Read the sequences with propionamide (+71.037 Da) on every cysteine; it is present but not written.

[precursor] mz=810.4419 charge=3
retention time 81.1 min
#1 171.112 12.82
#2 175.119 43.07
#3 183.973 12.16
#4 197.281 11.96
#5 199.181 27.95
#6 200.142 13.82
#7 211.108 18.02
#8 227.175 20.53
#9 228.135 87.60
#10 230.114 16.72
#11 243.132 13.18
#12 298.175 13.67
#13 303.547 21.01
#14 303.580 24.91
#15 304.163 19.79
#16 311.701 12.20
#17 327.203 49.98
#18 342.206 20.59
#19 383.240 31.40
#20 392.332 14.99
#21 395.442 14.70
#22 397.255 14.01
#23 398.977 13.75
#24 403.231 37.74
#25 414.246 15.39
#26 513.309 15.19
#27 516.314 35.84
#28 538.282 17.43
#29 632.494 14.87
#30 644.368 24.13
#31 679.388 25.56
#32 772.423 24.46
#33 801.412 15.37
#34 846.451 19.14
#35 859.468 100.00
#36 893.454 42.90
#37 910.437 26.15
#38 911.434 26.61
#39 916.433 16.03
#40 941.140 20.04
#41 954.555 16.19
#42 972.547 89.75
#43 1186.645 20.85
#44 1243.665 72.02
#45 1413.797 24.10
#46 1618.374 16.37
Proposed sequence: VQVLTAGSLM[Oxidation]GLGDVISQQLVER [99%]
Modifications: oxidation on M10
Elemental formula: C104H181N29O35S
Calculated mass: 2428.2996 Da
Intensity explained: 57%
Backbone bonds with an ion: 13 of 22
Protein match: Mitochondrial inner membrane protein Mpv17 (MPV17, Q2KIN6)
Species: Bos taurus
Order taken from the database: V1-Q2, L4-M10, G11-L12, D14-V15
Ion assignments:
#1 171.112 12.82 internal-GL
#2 175.119 43.07 y1
#3 183.973 12.16 ?
#4 197.281 11.96 ?
#5 199.181 27.95 ?
#6 200.142 13.82 a2
#7 211.108 18.02 b2-NH3
#8 227.175 20.53 ?
#9 228.135 87.60 b2
#10 230.114 16.72 internal-TAG
#11 243.132 13.18 ?
#12 298.175 13.67 ?
#13 303.547 21.01 ?
#14 303.580 24.91 ?
#15 304.163 19.79 y2
#16 311.701 12.20 ?
#17 327.203 49.98 b3
#18 342.206 20.59 ?
#19 383.240 31.40 ?
#20 392.332 14.99 ?
#21 395.442 14.70 ?
#22 397.255 14.01 ?
#23 398.977 13.75 ?
#24 403.231 37.74 y3
#25 414.246 15.39 ?
#26 513.309 15.19 ?
#27 516.314 35.84 y4
#28 538.282 17.43 ?
#29 632.494 14.87 ?
#30 644.368 24.13 y5
#31 679.388 25.56 ?
#32 772.423 24.46 y6
#33 801.412 15.37 ?
#34 846.451 19.14 ?
#35 859.468 100.00 y7
#36 893.454 42.90 ?
#37 910.437 26.15 ?
#38 911.434 26.61 ?
#39 916.433 16.03 ?
#40 941.140 20.04 ?
#41 954.555 16.19 y8-H2O
#42 972.547 89.75 y8
#43 1186.645 20.85 b12
#44 1243.665 72.02 b13
#45 1413.797 24.10 y13
#46 1618.374 16.37 ?

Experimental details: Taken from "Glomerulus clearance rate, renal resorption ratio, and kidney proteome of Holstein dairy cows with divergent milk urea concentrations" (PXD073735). Sampled organism(s): Bos taurus. Digestion of the proteins employed trypsin. What were the spectra measured on? Q Exactive HF.